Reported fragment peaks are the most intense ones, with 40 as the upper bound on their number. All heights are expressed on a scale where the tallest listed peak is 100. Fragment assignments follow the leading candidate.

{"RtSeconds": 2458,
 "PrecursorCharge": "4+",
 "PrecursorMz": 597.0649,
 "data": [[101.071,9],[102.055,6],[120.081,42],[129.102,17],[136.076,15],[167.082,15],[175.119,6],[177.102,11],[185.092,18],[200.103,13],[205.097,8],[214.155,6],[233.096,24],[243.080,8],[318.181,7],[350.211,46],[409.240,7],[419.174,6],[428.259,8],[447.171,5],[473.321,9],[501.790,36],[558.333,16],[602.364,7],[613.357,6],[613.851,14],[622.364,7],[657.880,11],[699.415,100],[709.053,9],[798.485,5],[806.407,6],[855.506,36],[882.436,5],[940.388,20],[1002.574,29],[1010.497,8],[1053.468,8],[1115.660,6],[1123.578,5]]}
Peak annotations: immonium Q 101.071; a1 102.055; immonium F 120.081; immonium Y 136.076; y1 175.119; int. GF-CO 177.102; int. AQ 200.103; int. GF 205.097; a2 233.096; b2-H2O 243.080; int. IFG 318.181; y6++ 350.211; y8++ 428.259; b4-H2O 447.171; y4 473.321; y9++ 501.790; y10++ 558.333; y5 602.364; y11-H2O++ 613.357; y11-NH3++ 613.851; y11++ 622.364; y12++ 657.880; y6 699.415; y19+++ 709.053; y7 798.485; y8 855.506; b8-H2O 940.388; y9 1002.574; b9-H2O 1053.468; y10 1115.660
First choice: EMGFSDKYLAQIFGVPEKAVR (99%)
Modified residues: none
Formula: C109H169N27O31S
Theoretical neutral mass: 2384.2199 Da
Precursor error: +4.5 ppm
Matched intensity: 85%
Bonds covered: 11 of 20
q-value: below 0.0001
From protein: Carbamoyl phosphate synthase large chain (carB, B2UPH5)
Location: 490-510
Taxon: Akkermansia muciniphila
Observed mass: 2384.230 Da

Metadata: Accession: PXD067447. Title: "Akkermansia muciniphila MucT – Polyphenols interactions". Organism of origin: Akkermansia muciniphila ATCC BAA-835. Conditions of this sample: strain: MucT (ATCC BAA-835); material: cells; medium: basal medium; treatment: vehicle control; time: 21 h. The peptides result from digestion with trypsin. Instrument: Orbitrap Exploris 480 (fragmentation by HCD).